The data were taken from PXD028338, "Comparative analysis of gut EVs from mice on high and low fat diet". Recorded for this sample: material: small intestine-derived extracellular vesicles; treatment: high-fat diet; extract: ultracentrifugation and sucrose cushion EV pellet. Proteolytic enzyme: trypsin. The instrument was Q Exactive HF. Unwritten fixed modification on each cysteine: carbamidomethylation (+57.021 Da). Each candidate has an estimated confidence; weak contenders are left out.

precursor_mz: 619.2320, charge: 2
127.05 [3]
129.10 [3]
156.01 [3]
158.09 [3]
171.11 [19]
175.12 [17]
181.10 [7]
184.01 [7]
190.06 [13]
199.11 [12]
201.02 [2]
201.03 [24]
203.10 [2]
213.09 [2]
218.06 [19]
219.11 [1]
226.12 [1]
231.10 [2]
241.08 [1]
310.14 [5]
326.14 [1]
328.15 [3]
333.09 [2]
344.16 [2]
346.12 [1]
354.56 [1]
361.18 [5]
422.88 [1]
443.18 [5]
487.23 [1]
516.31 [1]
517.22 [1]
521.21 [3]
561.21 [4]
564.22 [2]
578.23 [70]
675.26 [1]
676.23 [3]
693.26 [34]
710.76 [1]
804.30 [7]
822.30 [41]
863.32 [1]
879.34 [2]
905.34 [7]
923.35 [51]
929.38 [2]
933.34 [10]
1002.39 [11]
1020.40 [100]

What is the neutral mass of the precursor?
Taking the proton mass 1.00728 off the m/z and then multiplying by 2 gives 1236.449 Da.

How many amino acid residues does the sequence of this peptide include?
It has 11 residues.

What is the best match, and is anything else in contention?
GCPTEEGCGDR (prob. 99%)

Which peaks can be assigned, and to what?
y9 at 1020.40, y8 at 923.35, y7 at 822.30, y6 at 693.26, b2 at 218.06, internal-PT-CO at 171.11, y1 at 175.12, a2 at 190.06, internal-PT at 199.11, y9-H2O at 1002.39, y7-H2O at 804.30, internal-PT-H2O at 181.10, y8-H2O at 905.34, internal-PTE-H2O at 310.14, y1-NH3 at 158.09, internal-PTE at 328.15, y6-NH3 at 676.23, internal-TE at 231.10, y5 at 564.22, internal-TE-H2O at 213.09, internal-TE-CO at 203.10, internal-CGD at 333.09

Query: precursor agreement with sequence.
That is an error of -0.4 ppm, since the calculated m/z is 619.2322.

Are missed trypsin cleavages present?
No site was missed.

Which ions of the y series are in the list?
y1, y5, y6, y7, y8 and y9.